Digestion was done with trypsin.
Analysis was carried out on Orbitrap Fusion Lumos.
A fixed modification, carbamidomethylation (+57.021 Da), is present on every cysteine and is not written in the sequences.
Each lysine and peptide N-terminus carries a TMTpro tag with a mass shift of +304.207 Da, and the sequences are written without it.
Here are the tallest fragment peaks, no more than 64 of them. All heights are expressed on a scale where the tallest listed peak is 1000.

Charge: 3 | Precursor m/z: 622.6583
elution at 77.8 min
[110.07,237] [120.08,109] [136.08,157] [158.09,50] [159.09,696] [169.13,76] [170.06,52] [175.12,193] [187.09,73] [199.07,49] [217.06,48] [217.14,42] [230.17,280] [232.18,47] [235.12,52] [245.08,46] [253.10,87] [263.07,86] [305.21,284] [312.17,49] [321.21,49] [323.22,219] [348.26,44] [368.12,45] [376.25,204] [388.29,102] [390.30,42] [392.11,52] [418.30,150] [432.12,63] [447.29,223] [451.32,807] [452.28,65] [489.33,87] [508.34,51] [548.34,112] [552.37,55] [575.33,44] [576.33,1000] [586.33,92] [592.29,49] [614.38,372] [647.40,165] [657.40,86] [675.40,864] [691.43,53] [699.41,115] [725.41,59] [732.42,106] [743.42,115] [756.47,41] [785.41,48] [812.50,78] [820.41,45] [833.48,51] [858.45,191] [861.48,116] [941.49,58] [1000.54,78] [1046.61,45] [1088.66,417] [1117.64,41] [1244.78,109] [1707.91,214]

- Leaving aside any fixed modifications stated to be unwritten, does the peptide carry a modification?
  Yes. Modification list: oxidation on M6.

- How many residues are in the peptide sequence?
  10 residues.

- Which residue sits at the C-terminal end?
  That is lysine (K).

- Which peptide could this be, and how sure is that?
  AAEVWM[Oxidation]DEYK [confident]

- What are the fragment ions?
  576.33 = b3, 675.40 = b4, 451.32 = y1, 159.09 = imm. W, 614.38 = y2, 305.21 = whole tag, 447.29 = b2, 376.25 = b1, 858.45 = y4, 647.40 = a4, 136.08 = imm. Y, 861.48 = b5, 743.42 = y3, 548.34 = a3, 263.07 = internal M[Oxidation]D, 725.41 = y3-18, 941.49 = y5-64, 392.11 = internal M[Oxidation]DE, 833.48 = a5, 245.08 = internal DE, 348.26 = a1

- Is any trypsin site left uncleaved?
  No missed cleavages.